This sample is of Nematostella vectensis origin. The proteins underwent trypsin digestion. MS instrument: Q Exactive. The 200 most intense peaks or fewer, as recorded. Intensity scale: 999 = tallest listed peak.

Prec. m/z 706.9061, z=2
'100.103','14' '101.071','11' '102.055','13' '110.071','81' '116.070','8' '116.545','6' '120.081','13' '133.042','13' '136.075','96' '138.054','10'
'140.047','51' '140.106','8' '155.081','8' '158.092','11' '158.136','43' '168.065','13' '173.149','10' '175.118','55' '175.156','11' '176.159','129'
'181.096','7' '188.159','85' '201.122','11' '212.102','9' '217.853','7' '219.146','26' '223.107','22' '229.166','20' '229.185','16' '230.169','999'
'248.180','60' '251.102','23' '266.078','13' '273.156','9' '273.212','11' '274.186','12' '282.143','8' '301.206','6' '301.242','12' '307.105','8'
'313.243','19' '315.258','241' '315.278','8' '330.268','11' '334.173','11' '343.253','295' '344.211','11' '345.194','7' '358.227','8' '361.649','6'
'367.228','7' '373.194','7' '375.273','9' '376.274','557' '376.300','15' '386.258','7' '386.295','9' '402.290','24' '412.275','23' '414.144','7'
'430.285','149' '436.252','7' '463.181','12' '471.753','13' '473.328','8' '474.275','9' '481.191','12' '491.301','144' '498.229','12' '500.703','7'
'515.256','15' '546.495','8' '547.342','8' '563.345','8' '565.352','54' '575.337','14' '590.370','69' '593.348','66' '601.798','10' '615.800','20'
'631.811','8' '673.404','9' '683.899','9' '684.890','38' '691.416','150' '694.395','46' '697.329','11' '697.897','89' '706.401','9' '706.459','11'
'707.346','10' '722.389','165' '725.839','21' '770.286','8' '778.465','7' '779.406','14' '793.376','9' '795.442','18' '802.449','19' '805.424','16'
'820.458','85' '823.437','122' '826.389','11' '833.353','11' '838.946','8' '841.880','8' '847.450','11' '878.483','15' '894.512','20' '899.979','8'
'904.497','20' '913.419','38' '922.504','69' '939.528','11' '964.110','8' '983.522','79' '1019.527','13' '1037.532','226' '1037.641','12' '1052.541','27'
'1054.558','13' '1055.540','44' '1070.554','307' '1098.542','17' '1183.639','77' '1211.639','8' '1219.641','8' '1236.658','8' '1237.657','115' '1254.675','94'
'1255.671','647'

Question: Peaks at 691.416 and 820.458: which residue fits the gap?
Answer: Delta = 129.042; match: glutamate (E) (residue mass 129.043).

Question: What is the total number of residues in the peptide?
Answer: 8 residues long.

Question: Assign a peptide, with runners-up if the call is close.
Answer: (+229.16)-ISYETVDK(+229.16)
Match confidence: almost certain, 99%

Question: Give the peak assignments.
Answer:
102.055  immonium E
136.075  immonium Y
201.122  internal TV
223.107  internal SY-CO
230.169  intact tag
251.102  internal SY
315.258  a1
343.253  b1
376.274  y1
402.290  a2
412.275  b2-H2O
430.285  b2
474.275  y2-NH3
481.191  internal SYET
491.301  y2
565.352  a3
575.337  b3-H2O
590.370  y3
593.348  b3
673.404  y4-H2O
691.416  y4
694.395  a4
697.897  p-H2O^2+
722.389  b4
795.442  a5
802.449  y5-H2O
805.424  b5-H2O
820.458  y5
823.437  b5
894.512  a6
904.497  b6-H2O
922.504  b6
983.522  y6
1019.527  b7-H2O
1037.532  b7
1052.541  y7-H2O
1070.554  y7

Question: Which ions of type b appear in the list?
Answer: b1, b2, b3, b4, b5, b6 and b7.

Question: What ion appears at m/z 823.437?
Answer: Identity of m/z 823.437: b5 - the first 5 residues (ISYET), charge 1+.

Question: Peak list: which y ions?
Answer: y1, y2, y3, y4, y5, y6 and y7.

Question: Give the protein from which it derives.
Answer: Septin-type G domain-containing protein (NEMVEDRAFT_v1g240575, A7RTI7), residues 8 to 15.